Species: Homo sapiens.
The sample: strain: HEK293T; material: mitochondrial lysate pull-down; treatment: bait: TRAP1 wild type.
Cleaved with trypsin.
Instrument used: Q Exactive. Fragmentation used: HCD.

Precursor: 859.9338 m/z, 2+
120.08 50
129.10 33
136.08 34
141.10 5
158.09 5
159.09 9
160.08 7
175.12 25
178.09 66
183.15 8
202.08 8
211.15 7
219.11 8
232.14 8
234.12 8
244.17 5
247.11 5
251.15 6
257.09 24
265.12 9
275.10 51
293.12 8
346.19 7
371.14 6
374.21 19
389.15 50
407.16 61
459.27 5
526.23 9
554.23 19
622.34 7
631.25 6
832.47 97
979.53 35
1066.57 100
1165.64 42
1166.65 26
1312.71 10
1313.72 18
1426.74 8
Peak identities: 120.08 (F immonium) | 136.08 (Y immonium) | 158.09 (y1-NH3+) | 175.12 (y1+) | 178.09 (a1+) | 183.15 (PL-CO internal) | 202.08 (SN internal) | 211.15 (PL internal) | 232.14 (y2+) | 265.12 (a2+) | 275.10 (b2-H2O+) | 293.12 (b2+) | 346.19 (y3+) | 374.21 (PLY internal) | 389.15 (b3-H2O+) | 407.16 (b3+) | 459.27 (y4+) | 526.23 (a4+) | 554.23 (b4+) | 622.34 (y5+) | 832.47 (y7+) | 979.53 (y8+) | 1066.57 (y9+) | 1165.64 (y10+) | 1312.71 (y11+) | 1426.74 (y12+)
Match: (ac)-YSNFVSFPLYLNGR
Probability correct: 0.90
PTMs: acetylation on the N-terminus
Chemical formula: C82H115N19O22
Calculated mass: 1717.8464 Da
Error: +3.9 ppm
Share of listed intensity explained: 82%
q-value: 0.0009
Source protein: Heat shock protein 75 kDa, mitochondrial (TRAP1, Q12931)
Protein positions: 277-290
Precursor neutral mass: 1717.853 Da
Order taken from the database: Y1-S2, P8-L9